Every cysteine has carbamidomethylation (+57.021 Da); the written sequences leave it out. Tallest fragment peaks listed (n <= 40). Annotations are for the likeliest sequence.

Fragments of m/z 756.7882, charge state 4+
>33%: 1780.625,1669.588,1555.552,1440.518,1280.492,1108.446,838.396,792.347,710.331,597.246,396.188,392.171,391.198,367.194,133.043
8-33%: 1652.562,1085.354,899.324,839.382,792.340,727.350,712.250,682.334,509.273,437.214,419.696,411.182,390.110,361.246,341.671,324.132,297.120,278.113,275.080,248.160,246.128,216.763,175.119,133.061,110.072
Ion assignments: y1 at 175.119, y3 at 392.171, y6 at 792.340, y9 at 1108.446, y11 at 1280.492, y12 at 1440.518, y13 at 1555.552, y14 at 1669.588, y15++ at 899.324, b3 at 411.182, b5 at 597.246, b6 at 710.331, b7 at 838.396, b7++ at 419.696, y12-NH3++ at 712.250, y14-NH3 at 1652.562, y15-NH3 at 1780.625, a1 at 133.043, a2 at 246.128, a6 at 682.334, int. CN at 275.080, int. HAD at 324.132, int. CND at 390.110, int. IHAD at 437.214, imm. H at 110.072
Shortlist:
  CIHADLQCNDQNDCGDNSDERDCGR, 99%
Molecular formula: C111H174N42O50S4; Calculated mass: 3023.1247 Da; Mass error: -0.3 ppm; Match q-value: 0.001; Measured neutral mass: 3023.124 Da; Order not shown by the fragments: C1-H3, A4-D5, C8-D10, G15-D16, N17-D19, E20-D22, C23-G24

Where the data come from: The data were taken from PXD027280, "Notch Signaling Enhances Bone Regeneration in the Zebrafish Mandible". Material from Danio rerio was analysed. Recorded for this sample: material: regenerating mandible tissue. The enzyme used for digestion was trypsin. The experiment used Q Exactive HF as its mass spectrometer. The software merged each recognised isotope cluster into one peak at charge 1.